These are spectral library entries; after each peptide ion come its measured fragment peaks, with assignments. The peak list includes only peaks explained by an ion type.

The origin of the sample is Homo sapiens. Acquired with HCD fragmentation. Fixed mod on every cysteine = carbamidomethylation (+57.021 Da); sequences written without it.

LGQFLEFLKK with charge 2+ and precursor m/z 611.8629
BEGIN PEAKS
[120.081,4692] Imm-F
[129.102,8717] y1-H2O
[130.086,3374] y1-NH3
[143.118,1224] a2
[147.112,5469] y1
[171.112,5528] b2
[186.087,3107] internal-GQ
[233.165,1745] internal-FL-CO
[242.186,1810] internal-LK
[243.134,2871] internal-LE
[261.160,1598] internal-FL
[275.207,4711] y2
[299.171,6585] b3
[372.192,1719] internal-FLE-H2O
[388.290,1896] y3
[390.202,6654] internal-FLE
[446.239,1410] b4
[517.805,3893] y8-H2O^2
[518.301,4566] y8-NH3^2
[535.358,6767] y4
[537.268,1307] internal-FLEF
[555.322,1824] y9^2
[664.400,7975] y5
[777.487,10000] y6
[924.554,9384] y7
[1092.614,1701] y9-NH3
[1109.628,3689] y9
END PEAKS
Match confidence: very strong

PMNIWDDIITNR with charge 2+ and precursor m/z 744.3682
BEGIN PEAKS
[159.091,3262] Imm-W
[175.119,1718] y1
[200.138,1536] internal-NI-CO
[201.105,4683] a2
[215.139,917] internal-IT
[228.134,1061] internal-NI
[229.099,3020] b2
[246.090,842] internal-MN
[343.142,8159] b3
[390.210,1647] y3
[428.232,3027] a4
[456.227,2307] b4
[503.293,1182] y4
[616.384,2299] y5
[731.406,2498] y6
[735.857,1320] parent-NH3^2
[846.431,4570] y7
[1032.507,10000] y8
[1145.588,2303] y9
[1259.634,3328] y10
[1390.666,804] y11
END PEAKS
Match confidence: very strong

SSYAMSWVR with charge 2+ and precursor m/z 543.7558
BEGIN PEAKS
[104.053,422] Imm-M
[136.075,10000] Imm-Y
[147.076,1766] a2
[159.091,842] Imm-W
[175.071,1321] b2
[175.119,1671] y1
[207.112,1389] internal-YA-CO
[235.107,1061] internal-YA
[274.186,764] y2
[320.123,1991] b3-H2O
[338.134,983] b3
[409.171,503] b4
[460.267,784] y3
[547.298,2844] y4
[678.337,4231] y5
[749.374,4861] y6
[912.436,1769] y7
END PEAKS
Match confidence: very strong

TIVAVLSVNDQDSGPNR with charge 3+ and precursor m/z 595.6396
BEGIN PEAKS
[143.118,1042] internal-VA-CO
[159.112,1187] internal-SV-CO
[171.112,1987] internal-VA
[173.128,892] internal-LS-CO
[175.118,1184] y1
[185.164,1593] internal-IV-CO
[187.109,682] internal-SV
[187.144,10000] a2
[201.123,847] internal-LS
[213.159,1031] internal-IV
[215.138,4487] b2
[230.077,803] internal-ND
[270.181,1393] internal-VAV
[314.206,2064] b3
[367.234,1002] b4-H2O
[369.187,643] y3-NH3
[385.243,2152] b4
[386.210,1281] y3
[443.234,2942] y4
[466.303,1242] b5-H2O
[484.310,823] b5
[530.267,5962] y5
[645.293,4895] y6
[756.324,1350] y7-NH3
[773.351,2191] y7
[888.378,2224] y8
[985.391,1289] y9-NH3
[1002.421,3494] y9
[1188.520,1580] y11
END PEAKS
Match confidence: very strong

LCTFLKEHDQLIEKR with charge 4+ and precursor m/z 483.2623
BEGIN PEAKS
[133.044,1527] Imm-C(cam)
[175.120,10000] y1
[303.215,6945] y2
[432.257,5030] y3
[519.787,1464] y8^2
[520.286,1746] y8^2 isotope
[545.343,6701] y4
[575.309,1567] y9-H2O^2
[648.364,3216] y10^2
[658.425,4393] y5
[786.485,4830] y6
[901.513,4891] y7
[1038.566,1723] y8
[1167.607,1374] y9
END PEAKS
Match confidence: very strong